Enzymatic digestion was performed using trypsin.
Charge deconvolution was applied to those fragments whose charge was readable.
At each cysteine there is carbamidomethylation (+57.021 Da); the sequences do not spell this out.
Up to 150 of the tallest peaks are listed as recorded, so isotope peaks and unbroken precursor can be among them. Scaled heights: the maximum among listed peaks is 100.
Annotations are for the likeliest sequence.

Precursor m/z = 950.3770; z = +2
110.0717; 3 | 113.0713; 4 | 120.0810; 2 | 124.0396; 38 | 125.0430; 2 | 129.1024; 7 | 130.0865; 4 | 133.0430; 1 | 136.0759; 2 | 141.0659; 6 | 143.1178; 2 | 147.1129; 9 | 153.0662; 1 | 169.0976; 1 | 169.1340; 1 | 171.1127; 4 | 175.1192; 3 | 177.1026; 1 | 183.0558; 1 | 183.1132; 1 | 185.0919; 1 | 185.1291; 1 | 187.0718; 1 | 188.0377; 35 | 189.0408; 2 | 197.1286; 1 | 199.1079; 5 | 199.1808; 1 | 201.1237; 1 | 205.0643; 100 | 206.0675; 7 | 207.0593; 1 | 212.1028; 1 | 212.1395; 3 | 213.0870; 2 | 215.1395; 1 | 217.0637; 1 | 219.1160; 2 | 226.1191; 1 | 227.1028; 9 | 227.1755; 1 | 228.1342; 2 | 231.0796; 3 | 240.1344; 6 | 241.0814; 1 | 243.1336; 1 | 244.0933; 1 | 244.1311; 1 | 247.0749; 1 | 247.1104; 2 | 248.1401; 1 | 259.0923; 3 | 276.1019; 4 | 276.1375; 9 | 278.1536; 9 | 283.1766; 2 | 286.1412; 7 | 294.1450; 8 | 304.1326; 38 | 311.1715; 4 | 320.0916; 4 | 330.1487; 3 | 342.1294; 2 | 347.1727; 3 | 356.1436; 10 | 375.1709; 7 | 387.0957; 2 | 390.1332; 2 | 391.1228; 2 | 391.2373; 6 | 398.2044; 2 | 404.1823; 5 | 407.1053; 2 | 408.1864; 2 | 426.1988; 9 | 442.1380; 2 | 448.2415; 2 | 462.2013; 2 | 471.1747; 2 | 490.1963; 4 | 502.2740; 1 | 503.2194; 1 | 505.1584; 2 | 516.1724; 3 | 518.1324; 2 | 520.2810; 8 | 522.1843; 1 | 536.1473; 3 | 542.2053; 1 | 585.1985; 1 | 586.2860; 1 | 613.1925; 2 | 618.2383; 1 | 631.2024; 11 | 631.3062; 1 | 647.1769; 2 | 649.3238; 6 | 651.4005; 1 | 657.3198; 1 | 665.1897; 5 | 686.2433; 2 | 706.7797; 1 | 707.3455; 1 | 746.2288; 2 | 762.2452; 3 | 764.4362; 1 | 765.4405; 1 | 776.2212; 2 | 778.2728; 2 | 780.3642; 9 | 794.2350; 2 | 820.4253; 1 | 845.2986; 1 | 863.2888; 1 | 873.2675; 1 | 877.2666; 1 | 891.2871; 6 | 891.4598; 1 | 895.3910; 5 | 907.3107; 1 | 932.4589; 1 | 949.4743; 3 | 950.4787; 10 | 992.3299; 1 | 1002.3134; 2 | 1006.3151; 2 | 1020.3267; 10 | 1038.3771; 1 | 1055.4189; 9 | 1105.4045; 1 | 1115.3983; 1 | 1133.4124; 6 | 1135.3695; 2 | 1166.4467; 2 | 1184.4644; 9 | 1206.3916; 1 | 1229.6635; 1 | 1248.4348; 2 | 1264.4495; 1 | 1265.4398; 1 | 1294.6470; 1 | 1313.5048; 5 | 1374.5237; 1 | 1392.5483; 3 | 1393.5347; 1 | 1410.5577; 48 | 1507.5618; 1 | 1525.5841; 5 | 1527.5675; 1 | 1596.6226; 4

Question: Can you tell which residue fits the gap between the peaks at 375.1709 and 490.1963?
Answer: The gap is 115.0254, which matches aspartate (D), residue mass 115.0269.

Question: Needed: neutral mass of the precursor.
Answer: 1898.739 Da. Working: subtract the proton mass 1.00728 from the m/z, then multiply by 2.

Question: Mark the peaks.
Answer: 147.11 y1; 278.15 y2; 391.24 y3; 520.28 y4; 649.32 y5; 780.36 y6; 895.39 y7; 1055.42 y8; 1184.46 y9; 1313.50 y10; 1410.56 y11; 1525.58 y12; 1596.62 y13; 205.06 b2; 304.13 b3; 375.17 b4; 490.20 b5; 129.10 y1-H2O; 130.09 y1-NH3; 502.27 y4-H2O; 631.31 y5-H2O; 1166.45 y9-H2O; 1392.55 y11-H2O; 1393.53 y11-NH3; 141.07 b2-CH4SO; 240.13 b3-CH4SO; 311.17 b4-CH4SO; 426.20 b5-CH4SO; 276.14 a3; 347.17 a4; 462.20 a5; 143.12 int(VA-CO); 171.11 int(VA); 185.09 int(DP-CO); 187.07 int(AD); 199.11 int(PE-CO); 213.09 int(DP); 215.14 int(EL-CO); 219.12 int(M[+15.9949]V-CO); 227.10 int(PE); 241.08 int(EE-H2O); 243.13 int(EL); 247.07 int(DM); 247.11 int(M[+15.9949]V); 259.09 int(EE); 286.14 int(VAD); 342.13 int(DPE); 356.14 int(PEE); 390.13 int(MEE); 407.11 int(CDM); 471.17 int(DPEE); 503.22 int(MEEL); 505.16 int(DMEE); 516.17 int(PEEC); 536.15 int(ECDM); 631.20 int(PEECD); 762.25 int(PEECDM); 133.04 immonium C(cam); 206.07 b2 iso1

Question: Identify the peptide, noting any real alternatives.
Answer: GM[+15.9949]VADPEECDMEELMK
Posterior probability: 0.99